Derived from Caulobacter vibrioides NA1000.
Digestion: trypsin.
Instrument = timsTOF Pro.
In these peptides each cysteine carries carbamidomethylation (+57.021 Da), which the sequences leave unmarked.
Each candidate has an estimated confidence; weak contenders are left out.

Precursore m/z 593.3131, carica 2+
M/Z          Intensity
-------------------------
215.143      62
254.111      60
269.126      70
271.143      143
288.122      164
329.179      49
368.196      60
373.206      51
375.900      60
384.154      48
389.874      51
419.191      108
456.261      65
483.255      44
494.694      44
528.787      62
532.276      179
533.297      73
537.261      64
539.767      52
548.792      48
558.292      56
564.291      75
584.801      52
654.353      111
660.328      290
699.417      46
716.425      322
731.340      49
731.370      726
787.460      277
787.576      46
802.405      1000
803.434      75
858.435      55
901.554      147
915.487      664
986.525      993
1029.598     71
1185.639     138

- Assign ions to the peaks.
  y3 +EDR	419.191
y4 +L	532.276
y5 +Q	660.328
y6 +A	731.370
y7 +A	802.405
y8 +L	915.487
y9 +A	986.525
b3 +AQA	271.143
b7	654.353
y10-18(2+)	548.792
b3-17	254.111
prec-17(2+)	584.801

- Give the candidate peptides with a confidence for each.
  AQALAAQLEDR
Confidence: 99%
Alternative assignments: none

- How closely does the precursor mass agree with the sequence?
  The expected m/z is 593.3148, making the error -2.8 ppm.